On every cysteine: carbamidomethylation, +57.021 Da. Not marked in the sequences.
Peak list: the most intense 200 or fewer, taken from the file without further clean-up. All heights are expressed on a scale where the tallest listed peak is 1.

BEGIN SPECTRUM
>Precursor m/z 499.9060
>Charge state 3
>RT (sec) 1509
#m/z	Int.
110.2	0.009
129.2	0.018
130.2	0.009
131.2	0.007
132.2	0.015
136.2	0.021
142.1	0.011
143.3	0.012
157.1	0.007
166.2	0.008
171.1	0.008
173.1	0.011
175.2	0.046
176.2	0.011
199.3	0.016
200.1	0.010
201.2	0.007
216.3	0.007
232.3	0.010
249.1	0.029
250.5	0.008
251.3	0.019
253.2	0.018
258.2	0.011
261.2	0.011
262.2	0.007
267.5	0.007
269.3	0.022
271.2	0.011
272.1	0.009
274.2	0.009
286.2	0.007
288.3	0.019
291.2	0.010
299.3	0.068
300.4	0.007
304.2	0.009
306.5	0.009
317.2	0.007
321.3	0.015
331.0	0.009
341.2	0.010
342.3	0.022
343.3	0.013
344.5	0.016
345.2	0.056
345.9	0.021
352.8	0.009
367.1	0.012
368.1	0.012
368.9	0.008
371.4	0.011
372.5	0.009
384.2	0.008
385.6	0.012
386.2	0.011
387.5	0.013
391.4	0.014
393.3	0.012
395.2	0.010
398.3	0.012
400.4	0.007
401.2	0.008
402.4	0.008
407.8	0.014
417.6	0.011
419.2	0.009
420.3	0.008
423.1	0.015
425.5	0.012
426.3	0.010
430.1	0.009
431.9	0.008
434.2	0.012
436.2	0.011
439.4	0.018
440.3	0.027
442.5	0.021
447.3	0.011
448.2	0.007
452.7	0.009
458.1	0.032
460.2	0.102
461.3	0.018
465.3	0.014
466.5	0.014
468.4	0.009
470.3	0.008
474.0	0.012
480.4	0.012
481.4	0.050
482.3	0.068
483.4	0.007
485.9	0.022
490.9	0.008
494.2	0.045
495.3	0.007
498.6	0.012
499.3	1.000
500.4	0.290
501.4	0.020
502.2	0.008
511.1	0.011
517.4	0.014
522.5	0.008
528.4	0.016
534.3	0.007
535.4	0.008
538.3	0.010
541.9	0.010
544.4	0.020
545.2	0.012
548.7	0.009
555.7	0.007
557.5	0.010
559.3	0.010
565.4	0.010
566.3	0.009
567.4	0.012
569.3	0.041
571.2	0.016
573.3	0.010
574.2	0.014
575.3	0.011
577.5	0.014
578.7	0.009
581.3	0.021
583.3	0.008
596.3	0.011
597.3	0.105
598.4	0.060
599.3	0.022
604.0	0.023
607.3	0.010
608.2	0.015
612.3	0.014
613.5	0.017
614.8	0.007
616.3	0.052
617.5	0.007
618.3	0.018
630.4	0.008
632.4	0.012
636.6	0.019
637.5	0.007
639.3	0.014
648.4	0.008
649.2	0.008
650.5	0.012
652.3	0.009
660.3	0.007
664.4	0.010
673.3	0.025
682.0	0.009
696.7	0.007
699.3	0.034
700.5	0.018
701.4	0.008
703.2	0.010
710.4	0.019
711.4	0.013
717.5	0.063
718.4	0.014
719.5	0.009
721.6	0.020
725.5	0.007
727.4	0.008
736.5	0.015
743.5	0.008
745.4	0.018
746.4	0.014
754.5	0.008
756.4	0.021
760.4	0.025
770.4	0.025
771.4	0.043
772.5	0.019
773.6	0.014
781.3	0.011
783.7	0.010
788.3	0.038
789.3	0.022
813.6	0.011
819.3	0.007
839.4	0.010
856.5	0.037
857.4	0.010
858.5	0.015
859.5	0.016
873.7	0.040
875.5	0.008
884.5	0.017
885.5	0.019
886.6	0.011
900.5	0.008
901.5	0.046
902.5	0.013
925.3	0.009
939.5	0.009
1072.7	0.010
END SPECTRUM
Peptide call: unidentified
Precursor neutral mass: 1496.696 Da

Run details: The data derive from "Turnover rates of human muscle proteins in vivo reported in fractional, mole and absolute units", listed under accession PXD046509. This sample is of Homo sapiens origin. Conditions of this sample: material: vastus lateralis muscle; clinical group: healthy, physically active; treatment: daily deuterium oxide (D2O) intake; time: day 8 of D2O intake. Digested with trypsin. Acquisition details: instrument Q Exactive HF, fragmentation HCD. The fragment scans are low resolution (about ±0.5 m/z).